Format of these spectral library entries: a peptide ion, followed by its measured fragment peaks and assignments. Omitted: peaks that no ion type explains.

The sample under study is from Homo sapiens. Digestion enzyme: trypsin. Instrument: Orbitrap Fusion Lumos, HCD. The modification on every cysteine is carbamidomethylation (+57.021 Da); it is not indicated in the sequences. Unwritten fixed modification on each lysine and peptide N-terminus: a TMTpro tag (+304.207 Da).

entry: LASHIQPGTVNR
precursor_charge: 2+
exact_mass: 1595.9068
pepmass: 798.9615
mz_array: [1179.6212,643.3522,1108.5858,954.5701,418.2989,489.3357,713.4272,826.5113,790.4489,884.4946,175.1188,771.4110,1021.5522,626.3256,477.7887,305.2141,576.3683,685.4299,390.3036,789.9585,596.3440,754.3904,289.1619,469.2383,926.5742]
intensity_array: [10000,9517,7862,7552,6534,5655,5319,5124,4756,4422,3770,3497,3353,2895,2819,2536,2520,1911,1757,1596,1425,1413,1205,1124,930]
ion: ["y(11)","y(6)","y(10)","b(6)","b(1)","b(2)","b(4)","b(5)","p-NH3^2+","y(8)","y(1)","y(7)","y(9)","y(6)-NH3","b(6)^2+","intact tag","b(3)","a(4)","a(1)","p-H2O^2+","b(9)-H2O^2+","y(7)-NH3","y(2)","internal PGTVN","a(6)"]
Match confidence: 99%

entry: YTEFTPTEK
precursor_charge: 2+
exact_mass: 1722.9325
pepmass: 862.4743
mz_array: [778.4634,451.3205,468.2782,946.4857,698.3689,305.2144,845.4379,440.2834,879.5110,569.3260,580.3632,817.4431,1026.5801,681.4114,928.4753,670.3735]
intensity_array: [10000,4967,4930,3975,3660,3124,2849,2521,2093,1771,1586,948,872,579,557,553]
ion: ["y(4)","y(1)","b(1)","b(5)","b(3)","intact tag","b(4)","a(1)","y(5)","b(2)","y(2)","a(4)","y(6)","y(3)","b(5)-H2O","a(3)"]
Match confidence: 99%

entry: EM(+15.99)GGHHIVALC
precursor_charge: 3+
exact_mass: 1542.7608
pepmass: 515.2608
mz_array: [485.2306,179.0486,541.7728,591.3069,832.3942,110.0716,626.8256,416.7012,768.3962,292.1328,804.3993,476.2255,695.3355,223.1555,434.2576,532.7675,582.3018,251.1505,421.2562,617.8202,631.3378,350.2191,444.2268,969.4526]
intensity_array: [10000,8755,4570,3149,2808,2048,1722,1324,1187,1121,423,395,365,299,264,263,245,217,182,171,164,147,115,113]
ion: ["b(6)^2+","y(1)","b(7)^2+","b(8)^2+","b(5)","imm H","b(9)^2+","b(5)^2+","b(5)-CH4SO","y(2)","a(5)","b(6)-H2O^2+","b(4)","internal HI-CO","b(1)","b(7)-H2O^2+","b(8)-H2O^2+","internal HI","internal HIVA","b(9)-H2O^2+","b(4)-CH4SO","internal HIV","y(4)-H2O","b(6)"]
Match confidence: 99%